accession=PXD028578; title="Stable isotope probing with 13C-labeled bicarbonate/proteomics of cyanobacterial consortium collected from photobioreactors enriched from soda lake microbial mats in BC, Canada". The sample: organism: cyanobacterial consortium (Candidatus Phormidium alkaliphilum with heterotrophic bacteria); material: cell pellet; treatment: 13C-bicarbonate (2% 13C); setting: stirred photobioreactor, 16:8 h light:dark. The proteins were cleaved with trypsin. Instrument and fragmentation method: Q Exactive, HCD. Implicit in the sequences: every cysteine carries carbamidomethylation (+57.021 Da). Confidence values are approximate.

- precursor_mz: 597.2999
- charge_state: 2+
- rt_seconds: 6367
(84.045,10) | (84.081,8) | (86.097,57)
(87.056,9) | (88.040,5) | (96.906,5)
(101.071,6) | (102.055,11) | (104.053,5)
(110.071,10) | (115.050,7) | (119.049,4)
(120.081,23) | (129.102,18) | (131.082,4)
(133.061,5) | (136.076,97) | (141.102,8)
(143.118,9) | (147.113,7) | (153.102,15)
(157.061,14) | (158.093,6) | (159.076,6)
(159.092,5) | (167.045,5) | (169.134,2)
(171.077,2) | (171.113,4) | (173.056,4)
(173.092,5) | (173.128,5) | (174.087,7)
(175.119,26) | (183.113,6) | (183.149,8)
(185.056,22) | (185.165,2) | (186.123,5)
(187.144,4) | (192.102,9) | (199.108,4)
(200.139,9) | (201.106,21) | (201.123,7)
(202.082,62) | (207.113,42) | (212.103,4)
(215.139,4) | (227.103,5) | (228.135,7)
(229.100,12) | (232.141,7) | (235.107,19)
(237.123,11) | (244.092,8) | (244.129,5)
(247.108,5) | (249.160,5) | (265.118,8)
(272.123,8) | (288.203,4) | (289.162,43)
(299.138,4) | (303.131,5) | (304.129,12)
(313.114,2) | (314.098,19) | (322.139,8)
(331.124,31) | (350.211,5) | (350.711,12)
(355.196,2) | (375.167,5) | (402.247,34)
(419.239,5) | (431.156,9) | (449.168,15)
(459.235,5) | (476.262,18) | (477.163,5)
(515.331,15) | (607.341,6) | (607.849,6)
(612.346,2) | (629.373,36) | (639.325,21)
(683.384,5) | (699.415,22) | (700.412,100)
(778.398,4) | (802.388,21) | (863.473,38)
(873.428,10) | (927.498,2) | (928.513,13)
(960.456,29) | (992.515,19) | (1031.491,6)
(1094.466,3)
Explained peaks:
175.12	y1 +R
232.14	y2 +G
289.16	y3 +G
402.25	y4 +L
515.33	y5 +L
629.37	y6 +N
700.41	y7 +A
350.71	y7²⁺
863.47	y8 +Y
992.52	y9 +E
202.08	b2 +SN
331.12	b3 +E
158.09	y1-NH3
612.35	y6-NH3
683.38	y7-NH3
185.06	b2-NH3
313.11	b3-H2O
314.10	b3-NH3
477.16	b4-NH3
174.09	a2
303.13	a3
115.05	int(GG)
143.12	int(LG-CO)
171.11	int(LG)
200.14	int(NL-CO)
228.14	int(NL)
244.09	int(NE)
84.05	imm. E-H2O
86.10	imm. L/I
87.06	imm. N
102.06	imm. E
136.08	imm. Y
Interpretation: SNEYANLLGGR - leaning; alternatively SNEYANLIGGR - doubtful
Probable co-eluting peptide: YASAYYGPFR, 2+, precursor 597.78. Ions: b2 235.11, b3 322.14, y3 419.24, y4 476.26, y5 639.33, y6 802.39, y7 873.43, y8 960.46, y9 1031.49